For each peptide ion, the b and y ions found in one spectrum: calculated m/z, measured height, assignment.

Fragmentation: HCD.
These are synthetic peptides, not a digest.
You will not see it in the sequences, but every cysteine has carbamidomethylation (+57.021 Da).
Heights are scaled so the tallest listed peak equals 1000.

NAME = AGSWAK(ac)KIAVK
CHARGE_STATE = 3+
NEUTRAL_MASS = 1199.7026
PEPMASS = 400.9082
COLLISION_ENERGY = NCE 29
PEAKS
129.066 (rel. 430) = b2
147.113 (rel. 1000) = y1
159.113 (rel. 170) = y3++
216.098 (rel. 60) = b3
246.181 (rel. 390) = y2
317.218 (rel. 810) = y3
364.755 (rel. 130) = y6++
400.274 (rel. 640) = y7++
402.177 (rel. 70) = b4
430.302 (rel. 230) = y4
493.313 (rel. 770) = y8++
536.829 (rel. 460) = y9++
558.397 (rel. 340) = y5
565.340 (rel. 710) = y10++
728.503 (rel. 420) = y6
799.540 (rel. 640) = y7
884.499 (rel. 150) = b8

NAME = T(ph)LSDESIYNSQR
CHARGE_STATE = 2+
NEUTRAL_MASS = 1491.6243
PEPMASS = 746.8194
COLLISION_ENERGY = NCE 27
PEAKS
175.119 (rel. 70) = y1
295.105 (rel. 140) = b2
303.178 (rel. 40) = y2
382.137 (rel. 40) = b3
390.210 (rel. 180) = y3
504.252 (rel. 310) = y4
599.770 (rel. 30) = y10++
667.316 (rel. 1000) = y5
780.400 (rel. 320) = y6
867.432 (rel. 650) = y7
996.474 (rel. 330) = y8
1111.501 (rel. 350) = y9
1198.533 (rel. 510) = y10
1311.618 (rel. 40) = y11

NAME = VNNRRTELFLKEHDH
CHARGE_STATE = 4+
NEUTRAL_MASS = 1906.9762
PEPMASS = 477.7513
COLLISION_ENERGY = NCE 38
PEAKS
156.077 (rel. 720) = y1
204.585 (rel. 110) = y3++
214.119 (rel. 30) = b2
269.106 (rel. 20) = y4++
271.104 (rel. 530) = y2
290.823 (rel. 20) = b7+++
320.686 (rel. 50) = b5++
333.154 (rel. 40) = y5++
371.209 (rel. 40) = b6++
389.696 (rel. 20) = y6++
408.163 (rel. 240) = y3
435.731 (rel. 1000) = b7++
484.263 (rel. 60) = b4
492.273 (rel. 580) = b8++
500.948 (rel. 60) = b12+++
537.205 (rel. 210) = y4
546.634 (rel. 110) = b13+++
565.807 (rel. 780) = b9++
584.976 (rel. 50) = b14+++
622.349 (rel. 180) = b10++
665.300 (rel. 120) = y5
686.396 (rel. 170) = b11++
750.918 (rel. 30) = b12++
778.384 (rel. 30) = y6
983.538 (rel. 10) = b8
1130.607 (rel. 20) = b9

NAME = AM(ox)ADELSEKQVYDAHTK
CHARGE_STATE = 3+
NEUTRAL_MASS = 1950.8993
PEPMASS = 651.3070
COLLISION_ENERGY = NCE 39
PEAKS
147.113 (rel. 380) = y1
219.080 (rel. 1000) = b2
248.160 (rel. 720) = y2
290.117 (rel. 150) = b3
385.219 (rel. 550) = y3
405.144 (rel. 50) = b4
456.257 (rel. 740) = y4
560.253 (rel. 50) = b10++
571.283 (rel. 380) = y5
653.325 (rel. 60) = y11++
734.347 (rel. 830) = y6
774.389 (rel. 60) = y13++
833.415 (rel. 610) = y7
867.421 (rel. 200) = y15++
961.474 (rel. 350) = y8
1089.569 (rel. 240) = y9
1218.611 (rel. 60) = y10
1305.643 (rel. 240) = y11

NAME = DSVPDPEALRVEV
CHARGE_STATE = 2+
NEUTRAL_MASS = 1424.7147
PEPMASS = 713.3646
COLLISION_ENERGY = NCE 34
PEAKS
118.086 (rel. 20) = y1
203.066 (rel. 190) = b2
302.135 (rel. 40) = b3
456.761 (rel. 1000) = y8++
502.298 (rel. 70) = y4
514.275 (rel. 40) = y9++
562.801 (rel. 260) = y10++
612.335 (rel. 20) = y11++
615.382 (rel. 80) = y5
686.420 (rel. 190) = y6
815.462 (rel. 80) = y7
912.515 (rel. 930) = y8
1027.542 (rel. 90) = y9
1124.595 (rel. 350) = y10

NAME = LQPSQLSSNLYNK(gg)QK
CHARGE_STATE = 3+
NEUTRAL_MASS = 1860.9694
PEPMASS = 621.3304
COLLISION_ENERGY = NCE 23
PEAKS
242.150 (rel. 270) = b2
426.235 (rel. 20) = b4
631.352 (rel. 30) = y4
718.878 (rel. 10) = y11++
762.394 (rel. 20) = y12++
794.416 (rel. 50) = y5
810.921 (rel. 1000) = y13++
1108.575 (rel. 10) = y8
1195.607 (rel. 10) = y9